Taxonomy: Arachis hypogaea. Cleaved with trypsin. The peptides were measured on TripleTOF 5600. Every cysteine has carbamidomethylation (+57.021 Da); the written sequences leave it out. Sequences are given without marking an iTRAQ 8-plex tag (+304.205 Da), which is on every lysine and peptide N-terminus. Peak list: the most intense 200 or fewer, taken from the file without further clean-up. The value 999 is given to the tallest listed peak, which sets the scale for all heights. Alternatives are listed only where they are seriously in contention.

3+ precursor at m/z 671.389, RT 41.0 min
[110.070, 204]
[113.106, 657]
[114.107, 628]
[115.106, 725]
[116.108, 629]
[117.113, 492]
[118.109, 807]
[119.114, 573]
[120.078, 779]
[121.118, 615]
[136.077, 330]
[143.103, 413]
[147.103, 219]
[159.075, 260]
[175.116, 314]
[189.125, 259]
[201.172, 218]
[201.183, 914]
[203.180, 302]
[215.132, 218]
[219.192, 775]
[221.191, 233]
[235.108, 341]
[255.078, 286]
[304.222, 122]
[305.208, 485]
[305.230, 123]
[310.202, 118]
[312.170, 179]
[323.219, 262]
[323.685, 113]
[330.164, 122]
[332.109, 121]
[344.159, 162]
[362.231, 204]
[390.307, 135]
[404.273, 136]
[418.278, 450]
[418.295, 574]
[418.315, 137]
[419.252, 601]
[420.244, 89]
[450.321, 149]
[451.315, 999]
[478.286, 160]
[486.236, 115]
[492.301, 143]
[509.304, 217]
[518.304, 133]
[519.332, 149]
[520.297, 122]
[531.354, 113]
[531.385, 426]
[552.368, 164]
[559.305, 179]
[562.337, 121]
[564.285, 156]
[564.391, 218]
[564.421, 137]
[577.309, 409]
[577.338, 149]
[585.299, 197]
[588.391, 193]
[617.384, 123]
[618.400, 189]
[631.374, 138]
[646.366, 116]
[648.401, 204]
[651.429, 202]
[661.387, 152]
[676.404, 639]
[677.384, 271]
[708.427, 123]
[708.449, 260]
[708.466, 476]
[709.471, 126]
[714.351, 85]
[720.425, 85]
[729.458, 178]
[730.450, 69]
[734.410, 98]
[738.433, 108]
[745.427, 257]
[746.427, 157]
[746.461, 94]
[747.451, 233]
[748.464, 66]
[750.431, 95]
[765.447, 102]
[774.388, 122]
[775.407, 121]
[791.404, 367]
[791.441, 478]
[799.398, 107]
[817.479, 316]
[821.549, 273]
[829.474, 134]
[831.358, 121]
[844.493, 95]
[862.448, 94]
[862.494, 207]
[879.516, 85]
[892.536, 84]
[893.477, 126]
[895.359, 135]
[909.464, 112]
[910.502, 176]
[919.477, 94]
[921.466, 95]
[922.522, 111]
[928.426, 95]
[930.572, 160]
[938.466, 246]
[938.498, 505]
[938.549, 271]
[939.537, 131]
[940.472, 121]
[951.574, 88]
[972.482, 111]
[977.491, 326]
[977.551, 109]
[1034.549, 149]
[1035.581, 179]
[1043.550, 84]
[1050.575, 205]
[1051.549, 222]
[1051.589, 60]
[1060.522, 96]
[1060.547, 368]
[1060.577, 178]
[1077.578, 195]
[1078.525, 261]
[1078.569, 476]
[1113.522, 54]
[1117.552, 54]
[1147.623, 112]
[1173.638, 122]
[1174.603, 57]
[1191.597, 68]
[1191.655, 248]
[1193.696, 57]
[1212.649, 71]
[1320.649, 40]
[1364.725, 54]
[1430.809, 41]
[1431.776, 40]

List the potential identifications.
ILSEDDTLLGSIK (99%)

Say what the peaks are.
451.315 y1
118.109 reporter ion
115.106 reporter ion
113.106 reporter ion
116.108 reporter ion
114.107 reporter ion
121.118 reporter ion
418.295 b1
119.114 reporter ion
117.113 reporter ion
1078.569 b7
531.385 b2
1060.547 b7-H2O
977.491 b6
821.549 y5
708.449 y4
1191.655 b8
747.451 b4
564.391 y2
862.494 b5
651.429 y3
618.400 b3
729.458 b4-H2O
390.307 a1
1173.638 b8-H2O
330.164 int(LSE)
332.109 int(SED)